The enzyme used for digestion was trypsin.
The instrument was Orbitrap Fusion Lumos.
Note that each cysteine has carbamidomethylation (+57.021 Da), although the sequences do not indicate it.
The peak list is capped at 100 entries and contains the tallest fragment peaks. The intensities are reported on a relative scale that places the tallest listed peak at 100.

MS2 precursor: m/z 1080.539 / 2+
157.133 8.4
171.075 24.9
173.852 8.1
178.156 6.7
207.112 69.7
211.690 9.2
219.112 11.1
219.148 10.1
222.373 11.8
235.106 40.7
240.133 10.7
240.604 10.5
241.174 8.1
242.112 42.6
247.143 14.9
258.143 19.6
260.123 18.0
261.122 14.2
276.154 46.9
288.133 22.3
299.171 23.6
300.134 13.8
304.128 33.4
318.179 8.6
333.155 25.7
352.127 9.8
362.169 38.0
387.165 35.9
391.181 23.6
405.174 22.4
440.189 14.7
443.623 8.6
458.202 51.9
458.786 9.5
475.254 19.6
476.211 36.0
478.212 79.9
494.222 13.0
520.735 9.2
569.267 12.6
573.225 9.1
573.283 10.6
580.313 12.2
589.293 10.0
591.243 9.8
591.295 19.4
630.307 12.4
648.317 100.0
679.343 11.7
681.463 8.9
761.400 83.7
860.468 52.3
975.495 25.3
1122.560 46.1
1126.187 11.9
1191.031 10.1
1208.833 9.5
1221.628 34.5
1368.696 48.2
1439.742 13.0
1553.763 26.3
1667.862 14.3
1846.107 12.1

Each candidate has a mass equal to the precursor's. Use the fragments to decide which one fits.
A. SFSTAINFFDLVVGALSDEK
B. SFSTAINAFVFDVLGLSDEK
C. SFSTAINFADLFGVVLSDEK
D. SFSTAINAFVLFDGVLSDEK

Answer B: SFSTAINAFVFDVLGLSDEK. Count of matched b and y ions: 8 for A, 15 for B, 9 for C and 11 for D.

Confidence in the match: 99%
Fragment annotation: 207.112 a2 | 219.112 internal AF | 219.148 internal FV-CO | 235.106 b2 | 242.112 internal STA-H2O | 247.143 internal FV | 258.143 y2-H2O | 260.123 internal STA | 276.154 y2 | 299.171 internal AIN | 304.128 b3-H2O | 318.179 internal AFV | 333.155 internal NAF | 362.169 internal VFD | 391.181 y3 | 405.174 b4-H2O | 475.254 internal FDVL | 476.211 b5-H2O | 478.212 y4 | 494.222 b5 | 573.283 y5-H2O | 589.293 b6-H2O | 591.295 y5 | 630.307 y6-H2O | 648.317 y6 | 761.400 y7 | 860.468 y8 | 975.495 y9 | 1122.560 y10 | 1221.628 y11 | 1368.696 y12 | 1439.742 y13 | 1553.763 y14